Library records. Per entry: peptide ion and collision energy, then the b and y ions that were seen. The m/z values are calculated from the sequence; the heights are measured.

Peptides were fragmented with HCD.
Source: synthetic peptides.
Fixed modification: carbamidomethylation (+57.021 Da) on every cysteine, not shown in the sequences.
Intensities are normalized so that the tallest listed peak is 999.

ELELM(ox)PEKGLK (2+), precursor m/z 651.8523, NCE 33
671.409 (999) y6
243.134 (330) b2
372.177 (260) b3
818.444 (260) y7
931.528 (180) y8
147.113 (170) y1
445.313 (170) y4
1060.571 (150) y9
317.218 (130) y3
530.789 (110) y9²⁺
466.268 (80) y8²⁺
587.331 (70) y10²⁺
485.261 (60) b4
409.726 (50) y7²⁺
574.356 (40) y5
260.197 (30) y2
632.296 (30) b5
1043.508 (30) b9
1156.592 (30) b10
336.208 (20) y6²⁺

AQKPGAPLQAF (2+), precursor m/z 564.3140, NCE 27
800.430 (999) y8
200.103 (799) b2
237.123 (789) y2
928.525 (759) y9
166.086 (739) y1
891.505 (719) b9
763.446 (629) b8
553.309 (589) b6
446.256 (509) b9²⁺
575.319 (490) y5
481.775 (430) b10²⁺
482.272 (360) b5
962.542 (210) b10
325.685 (200) b7²⁺
382.227 (190) b8²⁺
328.198 (140) b3
365.182 (140) y3
646.356 (50) y6
650.362 (40) b7
528.795 (30) y10²⁺
703.377 (30) y7
478.266 (20) y4

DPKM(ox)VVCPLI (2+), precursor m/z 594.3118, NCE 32
342.239 (999) y3
846.385 (859) b7
423.696 (779) b7²⁺
686.354 (529) b6
502.269 (400) y4
245.186 (260) y2
472.222 (260) b8²⁺
587.286 (260) b5
213.087 (240) b2
132.102 (200) y1
341.182 (160) b3
343.681 (140) b6²⁺
488.217 (90) b4
1056.522 (60) b9
528.764 (50) b9²⁺
294.147 (30) b5²⁺
536.798 (20) y9²⁺
975.537 (10) y8

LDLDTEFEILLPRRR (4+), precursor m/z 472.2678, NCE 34
600.372 (999) y9²⁺
526.838 (929) y8²⁺
462.317 (879) y7²⁺
229.118 (609) b2
772.931 (559) y12²⁺
405.775 (519) y6²⁺
715.417 (470) y11²⁺
175.119 (410) y1
664.893 (320) y10²⁺
349.233 (160) y5²⁺
457.229 (80) b4
292.691 (70) y4²⁺
558.277 (60) b5
687.320 (50) b6
342.202 (40) b3
308.547 (20) y7³⁺
331.220 (20) y2
400.584 (20) y9³⁺
584.374 (20) y4

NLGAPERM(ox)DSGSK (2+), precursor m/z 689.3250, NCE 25
378.198 (999) y4
575.761 (500) y11²⁺
1000.452 (500) b9
1022.457 (500) y9

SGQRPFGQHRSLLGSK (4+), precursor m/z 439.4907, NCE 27
556.641 (999) y15³⁺
537.634 (629) y14³⁺
494.948 (130) y13³⁺
541.807 (110) y10²⁺
145.061 (90) b2
449.267 (70) y8²⁺
663.867 (70) y12²⁺
761.405 (60) b14²⁺
147.113 (40) y1
442.914 (40) y12³⁺
615.341 (40) y11²⁺
215.114 (30) b4²⁺
291.166 (30) y3
429.220 (30) b4
676.353 (30) b12²⁺
234.145 (20) y2
404.250 (20) y4
451.237 (20) b12³⁺
513.296 (20) y9²⁺
732.895 (20) b13²⁺
299.847 (10) y8³⁺
380.737 (10) y7²⁺
488.932 (10) b13³⁺
507.939 (10) b14³⁺
536.950 (10) b15³⁺

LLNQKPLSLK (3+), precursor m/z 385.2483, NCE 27
464.285 (999) y8²⁺
557.366 (969) y5
520.827 (899) y9²⁺
685.461 (370) y6
147.113 (230) y1
347.229 (190) y3
227.175 (170) b2
813.519 (120) y7
279.186 (100) y5²⁺
260.197 (90) y2
460.313 (80) y4
407.263 (70) y7²⁺
343.234 (30) y6²⁺
894.541 (30) b8
927.562 (30) y8
341.218 (20) b3
469.277 (20) b4
694.425 (10) b6

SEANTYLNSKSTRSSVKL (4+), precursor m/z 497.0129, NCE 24
590.323 (999) y16³⁺
217.082 (461) b2
566.644 (269) y15³⁺
528.630 (173) y14³⁺
132.102 (154) y1
660.386 (154) y12²⁺
741.917 (154) y13²⁺
792.441 (135) y14²⁺
494.947 (96) y13³⁺
603.844 (96) y11²⁺
288.119 (58) b3
633.337 (58) y17³⁺
260.197 (19) y2
439.259 (19) y8²⁺
440.593 (19) y12³⁺